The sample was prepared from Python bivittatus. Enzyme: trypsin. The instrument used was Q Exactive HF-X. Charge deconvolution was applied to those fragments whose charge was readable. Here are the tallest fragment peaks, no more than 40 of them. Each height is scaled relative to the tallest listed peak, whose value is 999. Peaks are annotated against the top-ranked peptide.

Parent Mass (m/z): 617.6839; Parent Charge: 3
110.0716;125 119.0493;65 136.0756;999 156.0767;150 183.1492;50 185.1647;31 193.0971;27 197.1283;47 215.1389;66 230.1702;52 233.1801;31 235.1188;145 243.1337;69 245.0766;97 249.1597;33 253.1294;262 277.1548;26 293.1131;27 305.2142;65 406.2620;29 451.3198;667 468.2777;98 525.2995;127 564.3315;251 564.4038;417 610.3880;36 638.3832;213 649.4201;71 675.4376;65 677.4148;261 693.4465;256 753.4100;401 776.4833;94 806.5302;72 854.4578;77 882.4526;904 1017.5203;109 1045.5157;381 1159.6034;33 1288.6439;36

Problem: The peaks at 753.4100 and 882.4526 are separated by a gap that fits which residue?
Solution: For a gap of 129.0426, the match is glutamate (E), with residue mass 129.0426.

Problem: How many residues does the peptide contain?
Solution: Residues: 10.

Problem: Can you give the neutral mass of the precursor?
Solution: The value is 1850.030 Da, the product of (m/z − 1.00728) and 3.

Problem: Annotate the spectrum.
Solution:
mz,ion
451.3198,y1 +K(tmtpro)
564.4038,y2 +I
693.4465,y3 +E
806.5302,y4 +L
468.2777,b1 +(tmtpro)-Y
525.2995,b2 +G
638.3832,b3 +I
753.4100,b4 +D
882.4526,b5 +E
1045.5157,b6 +Y
675.4376,y3-18
610.3880,a3
854.4578,a5
1017.5203,a6
215.1389,int(LE-28)
243.1337,int(LE)
245.0766,int(DE)
249.1597,int(YL-28)
277.1548,int(YL)
293.1131,int(EY)
136.0756,imm(Y)
305.2142,intact tag

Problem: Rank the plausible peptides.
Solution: (tmtpro)-YGIDEYLEIK(tmtpro)
Posterior probability: 0.99